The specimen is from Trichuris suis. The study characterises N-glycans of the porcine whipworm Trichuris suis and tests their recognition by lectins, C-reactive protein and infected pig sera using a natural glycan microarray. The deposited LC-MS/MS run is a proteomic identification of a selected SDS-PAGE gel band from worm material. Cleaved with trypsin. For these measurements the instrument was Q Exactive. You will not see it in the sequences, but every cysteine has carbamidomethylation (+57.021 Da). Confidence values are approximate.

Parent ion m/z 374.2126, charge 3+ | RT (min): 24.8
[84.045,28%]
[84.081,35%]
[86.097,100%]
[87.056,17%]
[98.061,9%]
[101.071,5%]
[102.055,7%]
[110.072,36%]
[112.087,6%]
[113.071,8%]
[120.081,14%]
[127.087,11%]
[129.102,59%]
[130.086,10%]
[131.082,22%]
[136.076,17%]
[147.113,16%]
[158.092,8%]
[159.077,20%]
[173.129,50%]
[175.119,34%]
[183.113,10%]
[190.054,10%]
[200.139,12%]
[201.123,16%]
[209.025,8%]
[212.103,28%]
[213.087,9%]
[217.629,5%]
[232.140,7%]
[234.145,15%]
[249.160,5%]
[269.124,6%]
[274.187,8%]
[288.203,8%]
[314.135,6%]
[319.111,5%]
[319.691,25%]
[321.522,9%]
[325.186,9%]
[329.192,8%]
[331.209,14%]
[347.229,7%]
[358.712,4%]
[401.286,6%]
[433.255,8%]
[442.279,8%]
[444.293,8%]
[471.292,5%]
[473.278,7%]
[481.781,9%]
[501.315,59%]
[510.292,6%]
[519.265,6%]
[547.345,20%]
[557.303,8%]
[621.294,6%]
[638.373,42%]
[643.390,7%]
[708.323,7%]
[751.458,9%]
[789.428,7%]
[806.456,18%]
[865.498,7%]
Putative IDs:
1. TGPNLHGIVGR 99%
Modifications: none
Monoisotopic mass: 1119.6149 Da
Precursor mass error: +1.0 ppm
Explained intensity: 50%
Cleavages seen: 10 of 10
From protein: Large ribosomal subunit protein eL20 (M513_07397, A0A085M3A5)
Neutral mass: 1119.616 Da
Residues the ladder does not order: none
Labelled peaks: 175.119 [y1], 232.140 [y2], 331.209 [y3], 444.293 [y4], 501.315 [y5], 638.373 [y6], 319.691 [y6++], 751.458 [y7], 865.498 [y8], 433.255 [y8++], 481.781 [y9++], 321.522 [y9+++], 510.292 [y10++], 159.077 [b2], 158.092 [y1-NH3], 131.082 [a2], 212.103 [PN internal], 269.124 [GPN internal], 325.186 [PNL internal], 519.265 [PNLHG internal], 86.097 [immonium L/I], 87.056 [immonium N], 110.072 [immonium H], 112.087 [immonium R-NH3]